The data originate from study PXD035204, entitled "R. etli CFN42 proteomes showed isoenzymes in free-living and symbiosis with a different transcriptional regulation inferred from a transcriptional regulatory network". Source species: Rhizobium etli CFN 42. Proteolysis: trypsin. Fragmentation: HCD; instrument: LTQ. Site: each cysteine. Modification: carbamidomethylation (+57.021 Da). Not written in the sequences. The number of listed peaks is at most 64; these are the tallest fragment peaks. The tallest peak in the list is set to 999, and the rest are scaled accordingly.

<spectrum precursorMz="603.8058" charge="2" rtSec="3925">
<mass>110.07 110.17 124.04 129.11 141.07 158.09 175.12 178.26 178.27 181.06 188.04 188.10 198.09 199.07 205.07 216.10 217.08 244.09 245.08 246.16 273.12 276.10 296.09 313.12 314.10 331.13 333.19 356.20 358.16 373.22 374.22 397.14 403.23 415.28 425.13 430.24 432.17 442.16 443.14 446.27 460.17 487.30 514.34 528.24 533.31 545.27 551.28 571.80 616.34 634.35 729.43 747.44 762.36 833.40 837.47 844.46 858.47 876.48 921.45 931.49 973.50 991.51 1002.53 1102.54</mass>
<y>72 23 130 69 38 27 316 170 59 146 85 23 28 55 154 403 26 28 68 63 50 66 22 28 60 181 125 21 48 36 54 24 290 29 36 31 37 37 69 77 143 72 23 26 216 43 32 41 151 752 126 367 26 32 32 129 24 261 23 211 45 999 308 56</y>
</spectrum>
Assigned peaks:
- 175.12: y1 +R
- 246.16: y2 +A
- 333.19: y3 +S
- 446.27: y4 +L
- 533.31: y5 +S
- 634.35: y6 +T
- 747.44: y7 +I
- 876.48: y8 +E
- 991.51: y9 +D
- 216.10: b2 +SQ
- 331.13: b3 +D
- 460.17: b4 +E
- 158.09: y1-NH3
- 616.34: y6-H2O
- 729.43: y7-H2O
- 858.47: y8-H2O
- 973.50: y9-H2O
- 1102.54: y10-NH3
- 551.28: y10-H2O^2
- 198.09: b2-H2O
- 199.07: b2-NH3
- 313.12: b3-H2O
- 314.10: b3-NH3
- 442.16: b4-H2O
- 443.14: b4-NH3
- 188.10: a2
- 432.17: a4
- 217.08: int. DE-CO
- 244.09: int. QD
- 245.08: int. DE
- 358.16: int. DEI
Best candidate: SQDEITSLSAR [firm]
Mods: none
Elemental formula: C48H83N15O21
Theoretical neutral mass: 1205.5888 Da
Share of listed intensity explained: 65%
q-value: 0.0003
Source protein: Hypothetical conserved protein (RHE_CH00790, Q2KC35)
Taxon: Rhizobium etli
Neutral mass: 1205.597 Da
Order taken from the database: S1-Q2
Probable co-eluting peptide: GM(+15.99)ASDIEIQAR, charge 2, m/z 603.79; its peaks: b2 205.07, b3 276.10, y3 374.22, y4 487.30, y7 844.46, y8 931.49, y9 1002.53